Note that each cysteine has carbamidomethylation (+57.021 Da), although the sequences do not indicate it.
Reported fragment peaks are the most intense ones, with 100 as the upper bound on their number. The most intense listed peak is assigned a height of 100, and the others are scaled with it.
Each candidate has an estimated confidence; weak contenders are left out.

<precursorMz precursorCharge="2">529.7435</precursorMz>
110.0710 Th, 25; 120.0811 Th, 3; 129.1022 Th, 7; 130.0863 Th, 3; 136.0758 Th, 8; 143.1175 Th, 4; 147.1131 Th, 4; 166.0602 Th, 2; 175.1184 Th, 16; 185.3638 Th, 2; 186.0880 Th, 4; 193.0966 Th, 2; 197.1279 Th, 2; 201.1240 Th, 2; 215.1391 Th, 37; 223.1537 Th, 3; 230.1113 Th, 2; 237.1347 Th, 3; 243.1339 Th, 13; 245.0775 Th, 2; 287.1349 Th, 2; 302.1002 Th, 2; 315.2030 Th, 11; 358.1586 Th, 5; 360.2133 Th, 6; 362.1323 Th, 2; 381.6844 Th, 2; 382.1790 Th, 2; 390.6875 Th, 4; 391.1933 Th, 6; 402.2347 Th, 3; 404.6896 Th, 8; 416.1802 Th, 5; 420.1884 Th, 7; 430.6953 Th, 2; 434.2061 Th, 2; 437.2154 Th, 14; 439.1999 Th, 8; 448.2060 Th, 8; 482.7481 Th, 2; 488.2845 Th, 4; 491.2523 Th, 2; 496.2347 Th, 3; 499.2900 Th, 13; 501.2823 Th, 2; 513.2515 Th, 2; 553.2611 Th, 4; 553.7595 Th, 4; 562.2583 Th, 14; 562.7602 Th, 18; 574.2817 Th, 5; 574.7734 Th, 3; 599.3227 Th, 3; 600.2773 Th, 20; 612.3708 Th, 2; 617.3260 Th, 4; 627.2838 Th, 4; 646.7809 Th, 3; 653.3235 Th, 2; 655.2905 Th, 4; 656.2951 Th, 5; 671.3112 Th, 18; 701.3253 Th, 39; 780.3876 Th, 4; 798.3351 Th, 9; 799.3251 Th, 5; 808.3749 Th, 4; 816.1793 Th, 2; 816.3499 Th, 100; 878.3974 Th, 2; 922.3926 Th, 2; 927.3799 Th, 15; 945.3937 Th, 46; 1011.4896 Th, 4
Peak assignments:
ion	m/z
y(1)	175.1184
y(3)	437.2154
y(4)	600.2773
y(5)	701.3253
y(6)	816.3499
y(7)	945.3937
b(2)	243.1339
b(3)	358.1586
y(3)-NH3	420.1884
y(6)-H2O	798.3351
y(6)-NH3	799.3251
y(7)-H2O	927.3799
a(2)	215.1391
internal ED	245.0775
immonium F	120.0811
immonium Y	136.0758
Candidates, best first:
1) LEDTYFDR 99%
PTMs: none
Chemical formula: C47H67N11O17
Calculated monoisotopic mass: 1057.4716 Da
Matched intensity: 55%
Backbone bonds with an ion: 6 of 7
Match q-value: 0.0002
Protein's organism: Rattus norvegicus
Neutral mass: 1057.472 Da
Residues the ladder does not order: F6-D7

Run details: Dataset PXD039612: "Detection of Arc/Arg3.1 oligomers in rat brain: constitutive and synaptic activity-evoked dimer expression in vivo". Sample source (organism): Rattus norvegicus. The proteins were cleaved with trypsin. Fragmentation was carried out by HCD, with Orbitrap Exploris 480 as the instrument.